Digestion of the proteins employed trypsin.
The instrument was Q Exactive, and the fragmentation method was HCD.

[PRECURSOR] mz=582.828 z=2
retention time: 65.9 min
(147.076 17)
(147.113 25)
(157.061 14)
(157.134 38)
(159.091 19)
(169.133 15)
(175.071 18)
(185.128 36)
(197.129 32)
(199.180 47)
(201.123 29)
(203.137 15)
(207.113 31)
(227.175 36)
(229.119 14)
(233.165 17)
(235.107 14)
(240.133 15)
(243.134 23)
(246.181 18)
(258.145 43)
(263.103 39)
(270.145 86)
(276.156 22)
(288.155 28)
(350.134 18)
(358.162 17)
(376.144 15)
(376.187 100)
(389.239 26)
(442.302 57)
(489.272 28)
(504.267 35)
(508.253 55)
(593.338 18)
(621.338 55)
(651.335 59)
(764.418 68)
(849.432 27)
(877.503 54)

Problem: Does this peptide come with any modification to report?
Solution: Nope.

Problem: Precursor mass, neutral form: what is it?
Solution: The calculation (m/z − 1.00728) × 2 returns 1163.641 Da.

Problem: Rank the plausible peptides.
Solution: SSIIIFDLEK [secure, 99%]

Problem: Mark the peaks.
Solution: 147.113: y1, 276.156: y2, 389.239: y3, 504.267: y4, 651.335: y5, 764.418: y6, 877.503: y7, 175.071: b2, 288.155: b3, 258.145: y2-H2O, 157.061: b2-H2O, 270.145: b3-H2O, 147.076: a2, 358.162: int. DLE, 376.187: int. IFD, 489.272: int. IIFD

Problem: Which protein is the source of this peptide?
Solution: Guanine nucleotide-binding protein subunit beta-like protein (MMYC01_202663, A0A175WCS6), residues 254 to 263.

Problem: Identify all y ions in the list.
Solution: y1, y2, y3, y4, y5, y6 and y7.

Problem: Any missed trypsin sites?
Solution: No missed sites.